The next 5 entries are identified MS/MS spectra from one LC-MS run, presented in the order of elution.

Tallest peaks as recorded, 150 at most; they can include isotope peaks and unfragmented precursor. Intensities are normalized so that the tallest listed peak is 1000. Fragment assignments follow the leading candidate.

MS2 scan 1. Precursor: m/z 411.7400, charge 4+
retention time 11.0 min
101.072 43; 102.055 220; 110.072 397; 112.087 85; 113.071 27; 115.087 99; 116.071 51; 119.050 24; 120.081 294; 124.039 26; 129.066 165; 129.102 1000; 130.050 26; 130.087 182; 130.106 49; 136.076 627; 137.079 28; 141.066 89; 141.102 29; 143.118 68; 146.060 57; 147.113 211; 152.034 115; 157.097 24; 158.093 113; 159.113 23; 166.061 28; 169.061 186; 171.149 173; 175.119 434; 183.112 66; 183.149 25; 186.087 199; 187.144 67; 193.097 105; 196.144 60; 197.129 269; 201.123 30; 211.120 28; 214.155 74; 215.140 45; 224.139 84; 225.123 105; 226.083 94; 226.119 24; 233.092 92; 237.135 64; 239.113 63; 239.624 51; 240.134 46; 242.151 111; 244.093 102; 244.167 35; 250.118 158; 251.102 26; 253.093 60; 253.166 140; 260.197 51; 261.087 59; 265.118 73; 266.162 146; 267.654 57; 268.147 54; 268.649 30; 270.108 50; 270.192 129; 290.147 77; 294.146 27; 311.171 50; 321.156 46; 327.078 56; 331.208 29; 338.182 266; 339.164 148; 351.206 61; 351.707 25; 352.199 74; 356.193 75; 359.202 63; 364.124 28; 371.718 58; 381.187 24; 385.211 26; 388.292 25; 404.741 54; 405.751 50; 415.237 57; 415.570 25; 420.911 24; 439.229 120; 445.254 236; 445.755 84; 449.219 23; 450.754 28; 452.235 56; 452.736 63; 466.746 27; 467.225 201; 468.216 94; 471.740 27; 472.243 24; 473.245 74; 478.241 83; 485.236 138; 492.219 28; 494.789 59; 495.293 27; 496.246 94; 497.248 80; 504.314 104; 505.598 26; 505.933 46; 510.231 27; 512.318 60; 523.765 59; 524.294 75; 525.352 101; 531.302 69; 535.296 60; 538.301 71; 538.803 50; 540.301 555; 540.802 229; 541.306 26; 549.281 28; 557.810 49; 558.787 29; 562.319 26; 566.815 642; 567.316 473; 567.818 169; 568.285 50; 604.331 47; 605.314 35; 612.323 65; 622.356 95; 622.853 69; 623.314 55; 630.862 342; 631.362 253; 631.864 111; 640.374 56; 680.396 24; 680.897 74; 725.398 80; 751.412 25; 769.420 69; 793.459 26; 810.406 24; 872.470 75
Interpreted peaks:
y1: 175.119
y3: 359.202
y4: 473.245
y6++: 371.718
y7++: 445.254
y8++: 494.789
y9++: 538.301
y10++: 566.815
y11++: 630.862
y11+++: 420.911
y12++: 680.396
b2: 186.087
b5: 512.318
y5-NH3: 612.323
y6-NH3: 725.398
y7-NH3: 872.470
y10-H2O++: 557.810
y11-NH3++: 622.356
b2-NH3: 169.061
a2: 158.093
internal-FLRN: 531.302
imm Q: 101.072
imm R-NH3: 112.087
imm F: 120.081
y7++ 13C: 445.755
y8++ 13C: 495.293
y9++ 13C: 538.803
y10++ 13C: 567.316
y10++ 13C2: 567.818
y11-NH3++ 13C: 622.853
y11++ 13C: 631.362
y11++ 13C2: 631.864
Top candidate: GQVVKGSVFLRNPSR
Match confidence: near certain, 99%
Alternatives: none in contention
Order not fixed by the main ion series: G1-Q2, L10-R11, P13-S14
Probably co-isolated: QLNEINYEDHKLK (4+, m/z 411.72): y1 147.113, b2 242.151, y2 260.197, b3 356.193, y3 388.292, b4 485.236, y4 525.352, y5 640.374, y6 769.420

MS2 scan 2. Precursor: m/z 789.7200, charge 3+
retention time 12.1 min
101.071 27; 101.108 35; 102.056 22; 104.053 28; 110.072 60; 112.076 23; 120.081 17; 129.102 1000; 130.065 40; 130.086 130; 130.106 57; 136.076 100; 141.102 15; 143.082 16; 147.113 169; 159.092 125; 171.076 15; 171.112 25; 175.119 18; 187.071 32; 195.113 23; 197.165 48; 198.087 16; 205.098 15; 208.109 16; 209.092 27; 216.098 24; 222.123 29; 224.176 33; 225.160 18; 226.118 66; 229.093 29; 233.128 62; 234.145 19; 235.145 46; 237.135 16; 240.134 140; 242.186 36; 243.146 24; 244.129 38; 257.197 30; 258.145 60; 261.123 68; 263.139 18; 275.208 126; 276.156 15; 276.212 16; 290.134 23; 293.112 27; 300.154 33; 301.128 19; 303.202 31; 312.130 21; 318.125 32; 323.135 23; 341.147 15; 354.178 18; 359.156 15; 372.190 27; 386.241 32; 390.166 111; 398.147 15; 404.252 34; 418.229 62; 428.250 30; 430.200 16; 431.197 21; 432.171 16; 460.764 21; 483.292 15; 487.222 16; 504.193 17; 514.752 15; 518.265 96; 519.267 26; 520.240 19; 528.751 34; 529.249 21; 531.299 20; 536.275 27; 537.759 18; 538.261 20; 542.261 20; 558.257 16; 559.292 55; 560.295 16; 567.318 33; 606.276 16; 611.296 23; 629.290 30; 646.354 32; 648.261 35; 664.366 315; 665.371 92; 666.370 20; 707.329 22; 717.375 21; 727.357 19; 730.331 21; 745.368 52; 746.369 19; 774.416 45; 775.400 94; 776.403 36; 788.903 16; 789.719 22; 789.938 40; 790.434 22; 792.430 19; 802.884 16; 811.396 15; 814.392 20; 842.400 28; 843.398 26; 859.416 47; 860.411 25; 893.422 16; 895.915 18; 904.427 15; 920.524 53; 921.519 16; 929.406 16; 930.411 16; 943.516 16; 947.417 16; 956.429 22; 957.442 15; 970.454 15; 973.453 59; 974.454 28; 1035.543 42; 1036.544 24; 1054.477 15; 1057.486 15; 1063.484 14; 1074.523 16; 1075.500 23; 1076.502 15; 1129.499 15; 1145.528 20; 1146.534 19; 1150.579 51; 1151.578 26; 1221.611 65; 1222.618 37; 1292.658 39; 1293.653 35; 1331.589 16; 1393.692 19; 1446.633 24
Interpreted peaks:
y1: 147.113
y2: 275.208
y3: 404.252
y4: 567.318
y5: 664.366
y6: 792.430
y7: 920.524
y7++: 460.764
y8: 1035.543
y9: 1150.579
y10: 1221.611
y11: 1292.658
y12: 1393.692
y14++: 811.396
y15++: 904.427
b2: 242.186
b4: 428.250
b5: 559.292
b6: 745.368
b7: 859.416
b8: 973.453
b8++: 487.222
b9: 1074.523
b9++: 537.759
b10: 1145.528
b12: 1331.589
b13: 1446.633
y1-H2O: 129.102
y1-NH3: 130.086
y2-H2O: 257.197
y3-H2O: 386.241
y5-H2O: 646.354
y6-H2O: 774.416
y6-NH3: 775.400
y14-NH3++: 802.884
y15-NH3++: 895.915
y18-NH3++: 1054.477
b2-H2O: 224.176
b2-NH3: 225.160
b3-H2O++: 141.102
b5-NH3: 542.261
b6-H2O: 727.357
b7-NH3: 842.400
b8-NH3: 956.429
b9-NH3: 1057.486
b9-H2O++: 528.751
a1: 101.108
a5: 531.299
a6: 717.375
internal-AA: 143.082
internal-LG: 171.112
internal-GE: 187.071
internal-NT-H2O: 198.087
internal-NT: 216.098
internal-QP: 226.118
internal-NN: 229.093
internal-PY-CO: 233.128
internal-EK-H2O: 240.134
internal-DK: 244.129
internal-EK: 258.145
internal-PY: 261.123
internal-MW-CO: 290.134
internal-YE: 293.112
internal-LGE: 300.154
internal-WN: 301.128
internal-MW: 318.125
internal-DDK: 359.156
internal-DKQ: 372.190
internal-PYE: 390.166
internal-LGEM: 431.197
internal-MWN: 432.171
internal-GEMW: 504.193
internal-PYEK: 518.265
imm Q: 101.071
imm E: 102.056
imm M: 104.053
imm Y: 136.076
imm W: 159.092
y1-H2O 13C: 130.106
y2 13C: 276.212
internal-PYEK 13C: 519.267
b9-H2O++ 13C: 529.249
b9++ 13C: 538.261
b5 13C: 560.295
y5 13C: 665.371
y5 13C2: 666.370
b6 13C: 746.369
y6-NH3 13C: 776.403
b7-NH3 13C: 843.398
b8 13C: 974.454
y8 13C: 1036.544
b10 13C: 1146.534
y9 13C: 1151.578
y10 13C: 1222.618
y11 13C: 1293.653
Top candidate: KLGEMWNNTAADDKQPYEKK at M+1
Match confidence: very likely, 90%
Alternatives: none in contention
Protein: High mobility group protein B1 (HMGB1, P09429)
Order not fixed by the main ion series: K1-L2, G3-E4

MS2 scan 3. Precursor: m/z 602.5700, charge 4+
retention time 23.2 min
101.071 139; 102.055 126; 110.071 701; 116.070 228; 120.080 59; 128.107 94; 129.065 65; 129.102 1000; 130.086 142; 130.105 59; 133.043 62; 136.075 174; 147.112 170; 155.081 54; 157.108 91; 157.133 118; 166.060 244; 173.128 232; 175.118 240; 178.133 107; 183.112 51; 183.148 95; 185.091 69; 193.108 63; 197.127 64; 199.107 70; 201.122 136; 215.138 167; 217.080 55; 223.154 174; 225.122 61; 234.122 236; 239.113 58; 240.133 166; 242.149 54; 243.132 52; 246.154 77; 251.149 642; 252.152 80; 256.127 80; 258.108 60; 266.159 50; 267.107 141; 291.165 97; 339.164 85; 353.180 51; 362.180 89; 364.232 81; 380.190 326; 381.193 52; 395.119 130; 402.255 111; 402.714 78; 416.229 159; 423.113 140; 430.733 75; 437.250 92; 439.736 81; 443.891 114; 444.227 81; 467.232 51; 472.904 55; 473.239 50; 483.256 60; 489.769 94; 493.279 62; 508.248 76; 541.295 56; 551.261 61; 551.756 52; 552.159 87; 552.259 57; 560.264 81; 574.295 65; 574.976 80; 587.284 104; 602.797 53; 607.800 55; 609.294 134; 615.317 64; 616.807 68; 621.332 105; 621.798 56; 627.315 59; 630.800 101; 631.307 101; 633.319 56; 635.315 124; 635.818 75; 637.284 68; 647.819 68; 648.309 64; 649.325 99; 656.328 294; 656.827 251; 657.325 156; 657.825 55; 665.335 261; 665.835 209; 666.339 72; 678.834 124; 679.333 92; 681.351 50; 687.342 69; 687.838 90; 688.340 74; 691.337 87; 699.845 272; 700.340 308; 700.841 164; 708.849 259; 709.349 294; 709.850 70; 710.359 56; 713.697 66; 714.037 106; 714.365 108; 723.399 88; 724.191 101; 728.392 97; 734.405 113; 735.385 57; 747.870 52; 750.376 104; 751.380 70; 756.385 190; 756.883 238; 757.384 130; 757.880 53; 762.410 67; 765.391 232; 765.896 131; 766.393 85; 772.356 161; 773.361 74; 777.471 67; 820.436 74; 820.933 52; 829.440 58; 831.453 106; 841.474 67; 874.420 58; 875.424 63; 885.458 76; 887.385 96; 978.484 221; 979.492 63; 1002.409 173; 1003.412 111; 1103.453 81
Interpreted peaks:
y1: 175.118
y2: 246.154
y3: 402.255
y6++: 402.714
y7++: 467.232
y9++: 560.264
y10++: 616.807
y11++: 665.335
y11+++: 443.891
y12++: 708.849
y12+++: 472.904
y13++: 765.391
y14++: 829.440
y19++++: 574.295
b2: 251.149
b3: 380.190
b4: 493.279
b5: 621.332
b6: 750.376
b7++: 439.736
y1-H2O: 157.108
y9-H2O++: 551.261
y10-H2O++: 607.800
y11-H2O++: 656.328
y12-H2O++: 699.845
y12-NH3++: 700.340
y13-H2O++: 756.385
y13-NH3++: 756.883
y14-H2O++: 820.436
b3-H2O: 362.180
b7-H2O++: 430.733
a2: 223.154
internal-HELQ: 508.248
imm Q: 101.071
imm E: 102.055
imm H: 110.071
b2 13C: 252.152
b3 13C: 381.193
y11+++ 13C: 444.227
y12+++ 13C: 473.239
y11-H2O++ 13C: 656.827
y11-H2O++ 13C2: 657.325
y11-H2O++ 13C3: 657.825
y11++ 13C: 665.835
y11++ 13C2: 666.339
y12-NH3++ 13C: 700.841
y12++ 13C: 709.349
y12++ 13C2: 709.850
b6 13C: 751.380
y13-NH3++ 13C: 757.384
y13-NH3++ 13C2: 757.880
y13++ 13C: 765.896
y13++ 13C2: 766.393
y14-H2O++ 13C: 820.933
Top candidate: LHELQEKLSPLGEEMRDRAR
Match confidence: near certain, 99%
Alternatives: none in contention
Protein: Apolipoprotein A-I (APOA1, P02647)
Order not fixed by the main ion series: G12-E13, M15-D17

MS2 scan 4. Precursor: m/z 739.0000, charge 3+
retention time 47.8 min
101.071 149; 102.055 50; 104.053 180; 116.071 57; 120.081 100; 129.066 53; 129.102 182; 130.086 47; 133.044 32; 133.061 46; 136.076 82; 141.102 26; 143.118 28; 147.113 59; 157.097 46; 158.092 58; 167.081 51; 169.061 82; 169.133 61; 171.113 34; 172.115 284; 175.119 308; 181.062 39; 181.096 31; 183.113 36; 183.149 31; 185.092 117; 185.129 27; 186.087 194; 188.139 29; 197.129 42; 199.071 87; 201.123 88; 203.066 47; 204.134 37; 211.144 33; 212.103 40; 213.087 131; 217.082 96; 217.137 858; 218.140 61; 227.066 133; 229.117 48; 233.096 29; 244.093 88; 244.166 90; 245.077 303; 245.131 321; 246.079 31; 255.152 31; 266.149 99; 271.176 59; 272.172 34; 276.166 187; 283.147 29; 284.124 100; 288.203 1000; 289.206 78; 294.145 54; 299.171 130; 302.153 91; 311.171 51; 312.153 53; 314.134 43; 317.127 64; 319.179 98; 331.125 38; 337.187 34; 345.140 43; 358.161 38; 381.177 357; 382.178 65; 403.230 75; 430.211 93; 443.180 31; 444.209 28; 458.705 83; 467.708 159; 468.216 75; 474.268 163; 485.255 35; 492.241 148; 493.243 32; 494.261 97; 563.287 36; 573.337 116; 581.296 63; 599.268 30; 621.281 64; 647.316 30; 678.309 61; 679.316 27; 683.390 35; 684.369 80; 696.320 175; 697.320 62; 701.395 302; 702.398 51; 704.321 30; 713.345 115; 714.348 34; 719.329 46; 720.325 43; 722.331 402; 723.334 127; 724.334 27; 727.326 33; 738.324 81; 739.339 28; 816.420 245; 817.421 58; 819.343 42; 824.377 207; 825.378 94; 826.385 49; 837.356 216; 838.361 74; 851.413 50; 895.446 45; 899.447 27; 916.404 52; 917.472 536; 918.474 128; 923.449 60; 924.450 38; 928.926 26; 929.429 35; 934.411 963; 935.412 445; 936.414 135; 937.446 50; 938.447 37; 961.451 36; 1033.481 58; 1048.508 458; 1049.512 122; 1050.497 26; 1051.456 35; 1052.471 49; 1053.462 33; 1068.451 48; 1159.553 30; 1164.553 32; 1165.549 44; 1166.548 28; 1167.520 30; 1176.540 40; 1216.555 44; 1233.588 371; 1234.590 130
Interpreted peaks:
y1: 175.119
y2: 276.166
y4: 492.241
y5: 621.281
y6: 722.331
y7: 837.356
y8: 934.411
y8++: 467.708
y9: 1033.481
y17++: 929.429
b2: 245.077
b3: 358.161
b8: 851.413
y1-NH3: 158.092
y6-H2O: 704.321
y7-H2O: 819.343
y8-H2O: 916.404
y8-H2O++: 458.705
b2-H2O: 227.066
a1: 102.055
a2: 217.082
internal-PPA: 266.149
internal-PAD: 284.124
internal-VPD: 312.153
internal-PDT: 314.134
internal-PPAD: 381.177
internal-PDTE: 443.180
internal-PPADL: 494.261
internal-PPADLS: 581.296
internal-PADLSD: 599.268
b2 13C: 246.079
internal-PPAD 13C: 382.178
y4 13C: 493.243
y6 13C: 723.334
y6 13C2: 724.334
y7 13C: 838.361
y8 13C: 935.412
y8 13C2: 936.414
Top candidate: EDIPPADLSDQ(+0.98)VPDTESETR
Match confidence: very likely, 95%
Alternatives: none in contention
Protein: Complement C3 (C3, P01024)
Order not fixed by the main ion series: E1-D2, P4-L8, S9-Q11, S17-E18

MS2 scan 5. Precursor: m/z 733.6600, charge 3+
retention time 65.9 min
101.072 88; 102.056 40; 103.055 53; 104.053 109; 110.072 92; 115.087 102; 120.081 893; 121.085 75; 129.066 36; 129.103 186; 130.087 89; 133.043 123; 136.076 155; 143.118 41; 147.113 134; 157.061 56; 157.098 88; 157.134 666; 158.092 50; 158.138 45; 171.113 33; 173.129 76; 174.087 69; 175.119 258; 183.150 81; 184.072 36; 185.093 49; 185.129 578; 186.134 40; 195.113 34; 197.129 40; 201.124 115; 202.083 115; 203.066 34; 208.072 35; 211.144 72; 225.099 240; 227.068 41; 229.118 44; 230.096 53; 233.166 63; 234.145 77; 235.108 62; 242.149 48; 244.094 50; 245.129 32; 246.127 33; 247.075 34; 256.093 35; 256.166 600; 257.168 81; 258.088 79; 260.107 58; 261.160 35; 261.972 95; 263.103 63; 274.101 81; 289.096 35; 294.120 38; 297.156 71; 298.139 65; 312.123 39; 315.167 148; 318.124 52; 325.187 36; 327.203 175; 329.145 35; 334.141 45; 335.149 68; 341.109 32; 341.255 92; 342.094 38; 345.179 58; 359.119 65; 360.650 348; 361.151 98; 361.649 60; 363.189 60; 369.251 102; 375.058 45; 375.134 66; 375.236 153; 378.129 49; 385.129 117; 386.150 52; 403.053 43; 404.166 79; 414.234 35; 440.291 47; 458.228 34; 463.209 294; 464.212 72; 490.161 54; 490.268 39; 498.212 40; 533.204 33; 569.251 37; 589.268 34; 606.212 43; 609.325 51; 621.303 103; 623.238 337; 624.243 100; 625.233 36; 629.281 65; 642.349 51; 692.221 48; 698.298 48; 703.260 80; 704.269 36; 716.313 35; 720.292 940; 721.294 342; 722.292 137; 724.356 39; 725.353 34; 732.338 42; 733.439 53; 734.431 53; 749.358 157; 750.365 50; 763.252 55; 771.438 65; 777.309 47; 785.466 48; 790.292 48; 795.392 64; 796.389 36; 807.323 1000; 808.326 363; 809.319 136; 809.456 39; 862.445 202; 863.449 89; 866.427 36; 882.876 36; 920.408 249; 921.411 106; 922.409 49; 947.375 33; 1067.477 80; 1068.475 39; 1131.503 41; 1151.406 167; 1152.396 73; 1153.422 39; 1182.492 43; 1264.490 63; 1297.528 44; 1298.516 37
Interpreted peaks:
y1: 175.119
y2: 335.149
y4: 463.209
y5: 623.238
y5++: 312.123
y6: 720.292
y6++: 360.650
y7: 807.323
y7++: 404.166
y8: 920.408
y9: 1067.477
y11: 1297.528
b2: 185.129
b3: 256.166
b4: 369.251
b5: 440.291
b7: 642.349
b11: 1131.503
y1-NH3: 158.092
y2-NH3: 318.124
y5-NH3: 606.212
y6-NH3: 703.260
y7-NH3: 790.292
a2: 157.134
a4: 341.255
internal-GA: 129.066
internal-SP-CO: 157.098
internal-IS-CO: 173.129
internal-SP: 185.093
internal-IS: 201.124
internal-SD: 203.066
internal-FI-CO: 233.166
internal-DF-CO: 235.108
internal-QD: 244.094
internal-DM: 247.075
internal-ASD-H2O: 256.093
internal-MQ: 260.107
internal-FI: 261.160
internal-DF: 263.103
internal-ASD: 274.101
internal-C(+57.02)GA: 289.096
internal-QDD: 359.119
internal-DMQ: 375.134
internal-DDF: 378.129
internal-PC(+57.02)GA: 386.150
internal-DMQD: 490.161
imm Q: 101.072
imm M: 104.053
imm F: 120.081
imm C(cam): 133.043
imm F 13C: 121.085
a2 13C: 158.138
b2 13C: 186.134
b3 13C: 257.168
y6++ 13C: 361.151
y4 13C: 464.212
y5 13C: 624.243
y6-NH3 13C: 704.269
y6 13C: 721.294
y6 13C2: 722.292
y7 13C: 808.326
y8 13C: 921.411
y8 13C2: 922.409
y9 13C: 1068.475
Top candidate: AIAIASDMQDDFISPC(+57.02)GAC(+57.02)R at M+1
Match confidence: very likely, 90%
Alternatives: none in contention
Protein: Cytidine deaminase (CDA, P32320)
Order not fixed by the main ion series: A1-I2, S6-D7, M8-Q9, G17-A18

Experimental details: Source organism: Homo sapiens. Sample conditions: material: PBMC supernatant (secretome). Proteolysis: trypsin. The method of fragmentation was HCD.